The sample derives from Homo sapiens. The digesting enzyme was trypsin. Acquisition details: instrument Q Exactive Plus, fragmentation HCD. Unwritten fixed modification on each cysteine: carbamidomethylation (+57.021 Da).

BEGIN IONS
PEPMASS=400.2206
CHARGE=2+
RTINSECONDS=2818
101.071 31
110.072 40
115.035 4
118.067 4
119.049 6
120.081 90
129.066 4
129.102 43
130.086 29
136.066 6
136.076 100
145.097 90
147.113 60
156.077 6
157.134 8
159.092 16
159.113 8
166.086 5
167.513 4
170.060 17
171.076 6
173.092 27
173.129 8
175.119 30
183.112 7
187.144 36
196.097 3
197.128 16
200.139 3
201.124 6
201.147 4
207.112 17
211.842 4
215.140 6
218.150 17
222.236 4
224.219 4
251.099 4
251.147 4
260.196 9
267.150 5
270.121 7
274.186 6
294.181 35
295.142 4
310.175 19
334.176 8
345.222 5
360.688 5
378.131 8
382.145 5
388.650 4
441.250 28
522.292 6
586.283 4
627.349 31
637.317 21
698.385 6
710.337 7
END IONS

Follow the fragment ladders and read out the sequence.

Precursor record: m/z 400.2206 | charge 2+ | neutral mass 798.427 Da.

Stepping through the y ions from the C-terminus, beginning from water plus a proton (19.018):
y1 147.113: +128.095 = K
y2 294.181: +147.068 = F
y3 441.250: +147.069 = F
y? 627.349: +186.099 = a gap that could be W, or S + V
y? 698.385: +71.036 = A
The whole peptide (MH+) lies 101.05 above the last y ion, matching T

Putting the steps together: TA[186.099 Da]FFK. This is not a full sequence.

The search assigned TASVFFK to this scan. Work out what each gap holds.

186.099: SV, 186.100 by calculation
The whole peptide comes to 798.428 Da, against 798.427 measured.

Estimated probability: 0.98
Ion assignments:
F immonium: 120.081
y1-H2O: 129.102
y1-NH3: 130.086
a2: 145.097
y1: 147.113
b2: 173.092
y2: 294.181
internal SVF: 334.176
y3: 441.250
y5: 627.349
y6: 698.385